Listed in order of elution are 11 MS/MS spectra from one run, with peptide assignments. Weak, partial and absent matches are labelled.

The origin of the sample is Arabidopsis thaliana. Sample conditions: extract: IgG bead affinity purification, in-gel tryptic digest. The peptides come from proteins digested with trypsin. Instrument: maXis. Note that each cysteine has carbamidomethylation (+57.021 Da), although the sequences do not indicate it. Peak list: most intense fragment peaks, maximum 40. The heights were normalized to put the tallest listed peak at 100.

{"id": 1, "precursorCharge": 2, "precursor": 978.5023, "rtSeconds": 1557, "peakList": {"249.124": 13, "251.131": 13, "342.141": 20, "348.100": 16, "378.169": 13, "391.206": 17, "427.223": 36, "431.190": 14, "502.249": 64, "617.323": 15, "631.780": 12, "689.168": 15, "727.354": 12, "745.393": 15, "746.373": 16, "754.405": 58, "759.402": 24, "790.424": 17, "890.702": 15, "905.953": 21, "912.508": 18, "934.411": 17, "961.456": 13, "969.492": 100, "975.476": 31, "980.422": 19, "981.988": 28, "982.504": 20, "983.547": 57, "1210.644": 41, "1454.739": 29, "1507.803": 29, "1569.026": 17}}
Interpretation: EFTAPVTPPKEEKPEEK (0.90)
Fragment annotation:
mz,ion
249.124,a2
378.169,b3
431.190,b4-H2O
502.249,y4
745.393,y13-H2O++
746.373,b7
754.405,y13++
759.402,y6
969.492,parent-H2O++
1210.644,y10
1454.739,b13
1507.803,y13

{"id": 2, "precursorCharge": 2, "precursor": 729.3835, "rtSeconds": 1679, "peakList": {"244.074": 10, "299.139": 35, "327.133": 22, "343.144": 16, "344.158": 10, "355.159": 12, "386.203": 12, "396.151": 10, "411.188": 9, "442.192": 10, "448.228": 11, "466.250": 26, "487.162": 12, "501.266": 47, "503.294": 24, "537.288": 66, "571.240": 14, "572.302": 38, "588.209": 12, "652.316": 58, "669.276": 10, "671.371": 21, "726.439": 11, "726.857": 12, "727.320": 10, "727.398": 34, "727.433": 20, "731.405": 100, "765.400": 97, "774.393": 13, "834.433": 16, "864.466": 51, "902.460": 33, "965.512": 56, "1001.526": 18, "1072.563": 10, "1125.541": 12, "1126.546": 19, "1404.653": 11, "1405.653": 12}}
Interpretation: VTNAAVQQDVDAVK (0.90)
Fragment annotation:
mz,ion
386.203,b4
501.266,y9++
572.302,y11++
774.393,y7
902.460,y8
1001.526,y9
1072.563,y10

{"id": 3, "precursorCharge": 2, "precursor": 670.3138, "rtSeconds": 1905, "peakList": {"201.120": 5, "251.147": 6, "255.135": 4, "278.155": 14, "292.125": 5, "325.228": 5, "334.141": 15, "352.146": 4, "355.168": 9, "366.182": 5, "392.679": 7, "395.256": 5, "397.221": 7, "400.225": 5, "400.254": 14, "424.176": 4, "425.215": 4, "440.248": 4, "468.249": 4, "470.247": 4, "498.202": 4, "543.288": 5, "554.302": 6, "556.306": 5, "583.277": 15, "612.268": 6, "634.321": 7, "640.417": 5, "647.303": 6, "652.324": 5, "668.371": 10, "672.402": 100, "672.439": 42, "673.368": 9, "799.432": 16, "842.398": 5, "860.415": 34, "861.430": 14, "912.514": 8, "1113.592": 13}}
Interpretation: TSYQPEGAIDMK (0.90)
Fragment annotation:
mz,ion
278.155,y2
334.141,b3-H2O
352.146,b3
634.321,y6
842.398,y8-H2O
860.415,y8

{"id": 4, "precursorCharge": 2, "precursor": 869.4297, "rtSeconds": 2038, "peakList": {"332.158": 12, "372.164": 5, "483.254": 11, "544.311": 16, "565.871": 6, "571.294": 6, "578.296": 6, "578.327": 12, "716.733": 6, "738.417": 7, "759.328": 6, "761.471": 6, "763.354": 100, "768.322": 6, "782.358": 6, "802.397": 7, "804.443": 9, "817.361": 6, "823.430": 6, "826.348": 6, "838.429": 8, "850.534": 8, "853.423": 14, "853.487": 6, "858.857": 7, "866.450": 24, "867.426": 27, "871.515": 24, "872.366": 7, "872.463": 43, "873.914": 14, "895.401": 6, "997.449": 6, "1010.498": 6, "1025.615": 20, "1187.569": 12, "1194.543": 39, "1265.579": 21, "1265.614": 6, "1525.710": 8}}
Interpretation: VIPYAPTTDTASGTESK (0.90)
Fragment annotation:
mz,ion
332.158,internal PYA
544.311,b5
763.354,y15++
895.401,y9
1194.543,y12
1265.579,y13
1525.710,y15

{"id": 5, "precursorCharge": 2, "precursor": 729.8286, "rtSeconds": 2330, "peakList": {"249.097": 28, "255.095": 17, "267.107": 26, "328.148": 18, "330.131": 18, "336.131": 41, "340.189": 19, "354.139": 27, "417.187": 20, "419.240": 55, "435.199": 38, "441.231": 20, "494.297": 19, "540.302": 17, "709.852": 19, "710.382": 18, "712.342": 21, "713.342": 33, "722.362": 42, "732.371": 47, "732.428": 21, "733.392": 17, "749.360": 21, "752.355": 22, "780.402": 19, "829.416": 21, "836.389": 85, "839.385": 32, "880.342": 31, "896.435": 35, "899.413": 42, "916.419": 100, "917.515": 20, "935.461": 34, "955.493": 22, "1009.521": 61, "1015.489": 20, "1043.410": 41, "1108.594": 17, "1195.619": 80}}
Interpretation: ASDYSVSSAGDPFR (0.90)
Fragment annotation:
mz,ion
419.240,y3
749.360,y7
836.389,y8
935.461,y9

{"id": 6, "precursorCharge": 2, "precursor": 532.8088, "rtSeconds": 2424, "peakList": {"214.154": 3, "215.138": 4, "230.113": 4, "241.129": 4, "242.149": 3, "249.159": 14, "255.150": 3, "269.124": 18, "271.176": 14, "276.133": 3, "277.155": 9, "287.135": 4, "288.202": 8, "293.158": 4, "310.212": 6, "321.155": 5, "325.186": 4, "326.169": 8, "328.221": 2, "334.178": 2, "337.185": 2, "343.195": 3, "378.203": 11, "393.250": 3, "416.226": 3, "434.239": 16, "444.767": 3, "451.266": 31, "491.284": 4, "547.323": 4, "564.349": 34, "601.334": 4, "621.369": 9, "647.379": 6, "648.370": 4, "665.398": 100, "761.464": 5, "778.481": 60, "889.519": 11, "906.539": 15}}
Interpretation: GTQITLYLR (0.99)
Fragment annotation:
mz,ion
214.154,internal QI-CO
215.138,internal IT
230.113,internal TQ
242.149,internal QI
249.159,internal LY-CO
269.124,b3-H2O
271.176,y2-NH3
277.155,internal LY
287.135,b3
288.202,y2
310.212,internal ITL-H2O
325.186,internal TQI-H2O
328.221,internal ITL
343.195,internal TQI
378.203,internal TLY
434.239,y3-NH3
444.767,y7-H2O++
451.266,y3
491.284,internal ITLY
547.323,y4-NH3
564.349,y4
648.370,y5-NH3
665.398,y5
778.481,y6
889.519,y7-NH3
906.539,y7

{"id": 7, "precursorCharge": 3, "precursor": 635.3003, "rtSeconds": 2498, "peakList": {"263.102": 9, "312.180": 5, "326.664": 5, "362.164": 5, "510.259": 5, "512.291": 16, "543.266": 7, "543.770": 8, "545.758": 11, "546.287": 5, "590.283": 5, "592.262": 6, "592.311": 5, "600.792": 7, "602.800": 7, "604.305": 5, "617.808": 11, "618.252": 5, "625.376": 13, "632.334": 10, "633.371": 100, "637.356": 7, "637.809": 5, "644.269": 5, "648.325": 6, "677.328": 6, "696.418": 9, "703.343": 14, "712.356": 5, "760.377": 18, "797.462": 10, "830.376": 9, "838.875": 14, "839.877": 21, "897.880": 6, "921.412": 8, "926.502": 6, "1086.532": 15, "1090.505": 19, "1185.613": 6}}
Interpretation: FDEAQQVCETALSIHR (0.90)
Fragment annotation:
mz,ion
263.102,b2
312.180,y2
512.291,y4
543.770,y9++
625.376,y5
648.325,y11-H2O++
696.418,y6
712.356,y12-H2O++
797.462,y7
926.502,y8
1086.532,y9

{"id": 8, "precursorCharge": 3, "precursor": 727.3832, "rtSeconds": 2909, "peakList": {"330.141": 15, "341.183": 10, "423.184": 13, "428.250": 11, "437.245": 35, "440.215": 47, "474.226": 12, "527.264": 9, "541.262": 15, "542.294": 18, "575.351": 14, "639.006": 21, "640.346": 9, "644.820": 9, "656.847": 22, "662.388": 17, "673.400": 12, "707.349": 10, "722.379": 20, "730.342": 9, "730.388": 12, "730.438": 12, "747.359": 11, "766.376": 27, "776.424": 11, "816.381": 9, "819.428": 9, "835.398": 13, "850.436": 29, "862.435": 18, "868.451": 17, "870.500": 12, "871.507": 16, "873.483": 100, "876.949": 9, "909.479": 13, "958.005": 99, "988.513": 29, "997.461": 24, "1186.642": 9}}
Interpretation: LVSQNPQTPNLDPNSPAFLK (0.90)
Fragment annotation:
mz,ion
330.141,internal SQN
428.250,b4
437.245,y8++
440.215,internal PNLD
542.294,b5
575.351,y5
656.847,y12++
662.388,y6
776.424,y7
850.436,b8-H2O
868.451,b8
873.483,y8
876.949,y16++
988.513,y9

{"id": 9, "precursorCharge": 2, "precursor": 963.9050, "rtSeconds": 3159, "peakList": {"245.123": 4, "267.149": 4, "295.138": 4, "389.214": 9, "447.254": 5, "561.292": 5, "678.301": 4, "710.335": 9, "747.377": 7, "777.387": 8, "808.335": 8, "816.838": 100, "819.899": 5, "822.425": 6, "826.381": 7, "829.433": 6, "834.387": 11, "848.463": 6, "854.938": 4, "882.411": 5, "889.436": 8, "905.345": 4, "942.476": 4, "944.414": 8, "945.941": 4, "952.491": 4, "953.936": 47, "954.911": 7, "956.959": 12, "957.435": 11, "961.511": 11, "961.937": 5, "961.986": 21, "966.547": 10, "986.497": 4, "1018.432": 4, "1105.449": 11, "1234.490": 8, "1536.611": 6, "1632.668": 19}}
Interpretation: FFPTAEECMDFYNQK (0.90)
Fragment annotation:
mz,ion
267.149,a2
389.214,y3
816.838,y13++
954.911,parent-H2O++
1105.449,y8
1234.490,y9
1632.668,y13

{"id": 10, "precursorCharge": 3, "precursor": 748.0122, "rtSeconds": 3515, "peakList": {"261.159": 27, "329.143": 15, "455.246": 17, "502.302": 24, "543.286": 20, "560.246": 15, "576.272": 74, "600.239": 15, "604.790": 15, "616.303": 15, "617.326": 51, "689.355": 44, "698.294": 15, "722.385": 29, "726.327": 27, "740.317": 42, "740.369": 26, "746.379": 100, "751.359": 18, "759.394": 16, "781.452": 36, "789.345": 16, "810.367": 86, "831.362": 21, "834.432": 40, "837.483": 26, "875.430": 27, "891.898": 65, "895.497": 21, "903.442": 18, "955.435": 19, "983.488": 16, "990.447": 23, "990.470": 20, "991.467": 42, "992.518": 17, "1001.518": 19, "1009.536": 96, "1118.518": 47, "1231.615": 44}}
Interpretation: TASSIYPADFSFGGDHLWDR (0.60)
Fragment annotation:
mz,ion
329.143,b4-H2O
726.327,y12++
810.367,y14++
891.898,y15++
955.435,y8

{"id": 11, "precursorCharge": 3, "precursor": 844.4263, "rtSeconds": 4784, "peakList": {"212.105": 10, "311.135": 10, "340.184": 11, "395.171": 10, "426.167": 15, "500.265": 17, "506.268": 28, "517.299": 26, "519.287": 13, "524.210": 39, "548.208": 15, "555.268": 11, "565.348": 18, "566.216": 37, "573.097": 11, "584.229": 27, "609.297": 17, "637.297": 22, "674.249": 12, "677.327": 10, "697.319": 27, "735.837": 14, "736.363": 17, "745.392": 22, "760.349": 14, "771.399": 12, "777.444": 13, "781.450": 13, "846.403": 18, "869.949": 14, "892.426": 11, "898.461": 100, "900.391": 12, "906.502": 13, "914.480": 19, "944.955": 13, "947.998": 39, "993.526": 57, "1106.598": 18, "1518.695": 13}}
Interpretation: (pyro)-QWPELVGSLLNNMTQQGSPAHLK (0.90)
Fragment annotation:
mz,ion
340.184,internal PEL
395.171,b3
524.210,b4
565.348,y5
637.297,b5
736.363,b6
745.392,y21+++
869.949,y16++
898.461,y17++
947.998,y18++
1106.598,b10